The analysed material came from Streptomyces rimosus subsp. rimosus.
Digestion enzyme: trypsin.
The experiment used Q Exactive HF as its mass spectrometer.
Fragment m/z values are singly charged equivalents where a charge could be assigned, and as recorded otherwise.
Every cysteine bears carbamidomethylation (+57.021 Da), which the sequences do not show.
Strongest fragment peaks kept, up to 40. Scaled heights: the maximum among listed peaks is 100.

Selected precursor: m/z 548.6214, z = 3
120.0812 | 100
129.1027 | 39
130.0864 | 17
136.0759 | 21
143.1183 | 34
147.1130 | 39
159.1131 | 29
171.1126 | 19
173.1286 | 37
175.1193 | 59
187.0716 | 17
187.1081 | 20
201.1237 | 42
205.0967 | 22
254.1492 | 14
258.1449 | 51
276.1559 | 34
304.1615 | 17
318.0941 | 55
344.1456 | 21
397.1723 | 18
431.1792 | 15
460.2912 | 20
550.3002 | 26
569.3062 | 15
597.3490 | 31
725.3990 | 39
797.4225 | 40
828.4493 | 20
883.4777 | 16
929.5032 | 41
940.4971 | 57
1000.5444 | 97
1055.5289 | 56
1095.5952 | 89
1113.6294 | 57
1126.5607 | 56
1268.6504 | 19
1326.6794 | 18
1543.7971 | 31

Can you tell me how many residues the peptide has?
Residues: 16.

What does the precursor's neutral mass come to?
Subtract 1.00728 from the m/z and multiply the result by 3: 1642.842 Da.

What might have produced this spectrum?
* FGLSLADGSAQHAITR | 99%

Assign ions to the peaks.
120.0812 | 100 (immonium F)
129.1027 | 39 (?)
130.0864 | 17 (?)
136.0759 | 21 (?)
143.1183 | 34 (?)
147.1130 | 39 (?)
159.1131 | 29 (?)
171.1126 | 19 (?)
173.1286 | 37 (?)
175.1193 | 59 (y1+)
187.0716 | 17 (?)
187.1081 | 20 (?)
201.1237 | 42 (?)
205.0967 | 22 (b2+)
254.1492 | 14 (?)
258.1449 | 51 (internal GLS)
276.1559 | 34 (?)
304.1615 | 17 (?)
318.0941 | 55 (?)
344.1456 | 21 (?)
397.1723 | 18 (?)
431.1792 | 15 (?)
460.2912 | 20 (y4+)
550.3002 | 26 (?)
569.3062 | 15 (?)
597.3490 | 31 (y5+)
725.3990 | 39 (y6+)
797.4225 | 40 (?)
828.4493 | 20 (?)
883.4777 | 16 (y8+)
929.5032 | 41 (?)
940.4971 | 57 (y9+)
1000.5444 | 97 (?)
1055.5289 | 56 (y10+)
1095.5952 | 89 (?)
1113.6294 | 57 (?)
1126.5607 | 56 (y11+)
1268.6504 | 19 (?)
1326.6794 | 18 (y13+)
1543.7971 | 31 (?)

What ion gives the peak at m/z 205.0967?
m/z 205.0967 is labelled b2+, which refers to the first 2 residues (FG), charge 1+.